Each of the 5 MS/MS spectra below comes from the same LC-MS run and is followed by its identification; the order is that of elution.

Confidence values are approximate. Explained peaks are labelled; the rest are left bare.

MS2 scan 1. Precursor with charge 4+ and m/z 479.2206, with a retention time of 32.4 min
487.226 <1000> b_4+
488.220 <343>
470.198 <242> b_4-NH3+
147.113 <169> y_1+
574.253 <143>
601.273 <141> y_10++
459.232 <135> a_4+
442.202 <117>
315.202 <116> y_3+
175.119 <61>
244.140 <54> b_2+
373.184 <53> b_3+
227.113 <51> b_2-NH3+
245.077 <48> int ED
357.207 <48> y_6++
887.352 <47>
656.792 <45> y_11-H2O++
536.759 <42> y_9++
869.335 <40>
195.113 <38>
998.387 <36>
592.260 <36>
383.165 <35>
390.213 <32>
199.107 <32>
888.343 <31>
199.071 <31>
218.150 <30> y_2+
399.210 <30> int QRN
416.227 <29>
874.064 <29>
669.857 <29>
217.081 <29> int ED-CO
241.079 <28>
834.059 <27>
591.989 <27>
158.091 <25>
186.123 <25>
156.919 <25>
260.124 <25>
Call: SRENPEEDEDQRNPAK
Assignment confidence: almost certain, 99%
PTMs: none
Explained intensity: 63%
Bonds covered: 9 of 15
Protein match: Sterol O-acyltransferase 1 (SOAT1, P35610)
Species: Homo sapiens

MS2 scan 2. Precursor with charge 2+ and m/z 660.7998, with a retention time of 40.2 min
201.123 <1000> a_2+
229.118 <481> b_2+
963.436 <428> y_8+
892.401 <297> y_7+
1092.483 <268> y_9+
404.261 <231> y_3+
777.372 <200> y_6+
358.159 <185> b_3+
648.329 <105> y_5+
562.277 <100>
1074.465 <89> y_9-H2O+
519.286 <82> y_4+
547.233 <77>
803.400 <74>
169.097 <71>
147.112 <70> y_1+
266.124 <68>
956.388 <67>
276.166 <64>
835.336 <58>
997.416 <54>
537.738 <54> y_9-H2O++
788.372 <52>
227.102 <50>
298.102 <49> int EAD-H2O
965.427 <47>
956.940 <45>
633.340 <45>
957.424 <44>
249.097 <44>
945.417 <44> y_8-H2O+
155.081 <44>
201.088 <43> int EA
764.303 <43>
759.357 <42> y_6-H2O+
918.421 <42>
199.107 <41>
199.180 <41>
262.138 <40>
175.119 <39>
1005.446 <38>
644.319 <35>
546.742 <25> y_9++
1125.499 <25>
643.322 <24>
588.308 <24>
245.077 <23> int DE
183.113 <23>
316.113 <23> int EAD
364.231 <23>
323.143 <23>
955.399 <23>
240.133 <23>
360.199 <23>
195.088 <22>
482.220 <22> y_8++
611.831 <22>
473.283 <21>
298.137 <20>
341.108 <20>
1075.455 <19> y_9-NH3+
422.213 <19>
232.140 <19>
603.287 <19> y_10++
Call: DLEADEEDTRK
Assignment confidence: almost certain, 99%
PTMs: none
Explained intensity: 69%
Bonds covered: 9 of 10
Protein match: Eukaryotic translation initiation factor 2 subunit 2 (EIF2S2, P20042)
Species: Homo sapiens

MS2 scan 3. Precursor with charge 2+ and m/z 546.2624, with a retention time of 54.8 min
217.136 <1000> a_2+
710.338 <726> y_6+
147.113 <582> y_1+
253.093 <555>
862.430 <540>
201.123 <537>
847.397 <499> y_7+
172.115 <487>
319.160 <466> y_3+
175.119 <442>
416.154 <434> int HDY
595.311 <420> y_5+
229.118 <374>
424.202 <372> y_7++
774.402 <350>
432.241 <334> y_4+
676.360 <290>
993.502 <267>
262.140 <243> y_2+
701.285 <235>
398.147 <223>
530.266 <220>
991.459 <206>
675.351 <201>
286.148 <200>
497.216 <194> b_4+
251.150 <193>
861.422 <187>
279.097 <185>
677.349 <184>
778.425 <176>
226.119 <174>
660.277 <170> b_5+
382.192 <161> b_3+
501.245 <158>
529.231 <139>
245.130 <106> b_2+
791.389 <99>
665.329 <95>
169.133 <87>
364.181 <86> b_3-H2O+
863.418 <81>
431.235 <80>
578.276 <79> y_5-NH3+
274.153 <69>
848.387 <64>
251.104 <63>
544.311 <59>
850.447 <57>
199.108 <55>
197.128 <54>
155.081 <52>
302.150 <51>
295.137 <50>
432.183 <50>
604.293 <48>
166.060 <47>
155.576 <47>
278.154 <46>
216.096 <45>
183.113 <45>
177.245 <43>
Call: MLHDYIGDK
Assignment confidence: almost certain, 99%
PTMs: none
Explained intensity: 43%
Bonds covered: 7 of 8

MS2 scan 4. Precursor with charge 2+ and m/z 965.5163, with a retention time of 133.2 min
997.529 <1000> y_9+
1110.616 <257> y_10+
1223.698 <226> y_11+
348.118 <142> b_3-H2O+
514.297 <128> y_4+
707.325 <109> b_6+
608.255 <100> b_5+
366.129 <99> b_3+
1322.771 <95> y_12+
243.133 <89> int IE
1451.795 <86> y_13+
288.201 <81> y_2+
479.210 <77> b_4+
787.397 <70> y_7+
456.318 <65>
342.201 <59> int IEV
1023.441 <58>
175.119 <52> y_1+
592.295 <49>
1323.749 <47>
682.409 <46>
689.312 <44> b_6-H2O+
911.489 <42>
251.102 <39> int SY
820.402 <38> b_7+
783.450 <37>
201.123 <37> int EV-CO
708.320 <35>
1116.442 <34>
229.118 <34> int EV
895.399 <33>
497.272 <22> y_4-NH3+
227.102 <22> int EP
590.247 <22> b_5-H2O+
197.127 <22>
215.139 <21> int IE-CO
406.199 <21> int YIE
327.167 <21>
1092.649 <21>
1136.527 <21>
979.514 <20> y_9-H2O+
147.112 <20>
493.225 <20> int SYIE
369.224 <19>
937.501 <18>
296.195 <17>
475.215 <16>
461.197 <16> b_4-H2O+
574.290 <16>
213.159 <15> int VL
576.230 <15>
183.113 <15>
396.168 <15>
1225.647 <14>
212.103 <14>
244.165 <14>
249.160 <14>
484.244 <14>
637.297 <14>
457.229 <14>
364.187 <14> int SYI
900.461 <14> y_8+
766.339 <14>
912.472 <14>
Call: DSYIEVLLPLGSEPELR
Assignment confidence: almost certain, 99%
PTMs: none
Explained intensity: 79%
Bonds covered: 11 of 16
Protein match: Acyl-coenzyme A thioesterase 9, mitochondrial (ACOT9, Q9Y305)
Species: Homo sapiens

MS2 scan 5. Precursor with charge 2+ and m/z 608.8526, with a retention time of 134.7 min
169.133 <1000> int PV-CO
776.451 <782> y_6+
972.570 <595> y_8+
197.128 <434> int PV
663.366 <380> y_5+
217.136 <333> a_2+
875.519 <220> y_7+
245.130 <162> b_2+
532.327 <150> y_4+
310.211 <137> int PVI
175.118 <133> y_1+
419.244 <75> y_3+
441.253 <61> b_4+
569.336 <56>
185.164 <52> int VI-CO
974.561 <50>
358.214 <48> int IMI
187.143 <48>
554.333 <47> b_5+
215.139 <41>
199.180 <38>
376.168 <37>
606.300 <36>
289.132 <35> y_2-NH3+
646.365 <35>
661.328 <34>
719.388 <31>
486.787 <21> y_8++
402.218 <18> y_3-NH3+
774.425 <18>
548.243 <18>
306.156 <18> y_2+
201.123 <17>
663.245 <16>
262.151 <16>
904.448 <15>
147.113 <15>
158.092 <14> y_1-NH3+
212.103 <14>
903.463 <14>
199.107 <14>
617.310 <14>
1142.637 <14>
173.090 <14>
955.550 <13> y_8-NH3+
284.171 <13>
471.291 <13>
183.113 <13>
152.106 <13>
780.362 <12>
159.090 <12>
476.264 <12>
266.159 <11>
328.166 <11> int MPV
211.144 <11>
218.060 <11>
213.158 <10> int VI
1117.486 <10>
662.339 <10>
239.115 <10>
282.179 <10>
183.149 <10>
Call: LMPVIMIIMR
Assignment confidence: almost certain, 99%
PTMs: none
Explained intensity: 86%
Bonds covered: 8 of 9
Protein match: Glutamine--fructose-6-phosphate aminotransferase [isomerizing] 1 (GFPT1, Q06210)
Species: Homo sapiens

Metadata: Sample origin: Homo sapiens. Sample details: material: primary meningeal cells; extract: tryptic digest, total proteome. Cleaved with trypsin. Spectra from Q Exactive HF.